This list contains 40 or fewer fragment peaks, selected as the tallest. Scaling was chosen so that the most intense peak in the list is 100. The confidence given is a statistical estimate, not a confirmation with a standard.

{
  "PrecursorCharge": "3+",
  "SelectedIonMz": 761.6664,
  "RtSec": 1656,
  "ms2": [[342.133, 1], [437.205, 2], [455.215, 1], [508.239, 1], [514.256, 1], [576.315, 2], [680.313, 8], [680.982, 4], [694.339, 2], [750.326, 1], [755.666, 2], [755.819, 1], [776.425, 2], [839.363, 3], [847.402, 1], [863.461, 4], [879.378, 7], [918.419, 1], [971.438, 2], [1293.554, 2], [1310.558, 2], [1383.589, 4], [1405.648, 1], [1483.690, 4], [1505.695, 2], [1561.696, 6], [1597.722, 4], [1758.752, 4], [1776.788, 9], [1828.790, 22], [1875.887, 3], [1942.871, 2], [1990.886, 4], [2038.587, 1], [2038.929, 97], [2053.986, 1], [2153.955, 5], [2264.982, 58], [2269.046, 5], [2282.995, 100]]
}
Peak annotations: 342.133 = b3, 437.205 = b4-H2O, 455.215 = b4, 508.239 = b5-H2O, 680.313 = y17+++, 694.339 = y5, 755.666 = prec-H2O+++, 879.378 = y14++, 918.419 = y7, 971.438 = y16++, 1597.722 = y13, 1828.790 = y15, 2038.929 = y17, 2153.955 = y18, 2282.995 = prec
Rank 1: EDPIAC(cam)DVHVNDHSWFGER (confidence 90%)
Calculated monoisotopic mass: 2281.9811 Da | Precursor error: -1.6 ppm | Backbone bonds with an ion: 8 of 18 | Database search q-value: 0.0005 | Precursor neutral mass: 2281.977 Da

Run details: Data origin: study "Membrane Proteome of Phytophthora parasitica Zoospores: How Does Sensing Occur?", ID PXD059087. Sample: Phytophthora nicotianae. The sample: material: zoospore flagella membrane fraction; time: zoospore stage; medium: V8 liquid medium, then 2% water agar for 7 days, zoospores released in water; extract: membrane-enriched (Mem-PER), SDS-PAGE gel band in-gel tryptic digest. Enzyme used for proteolysis: trypsin. Instrument | timsTOF Pro.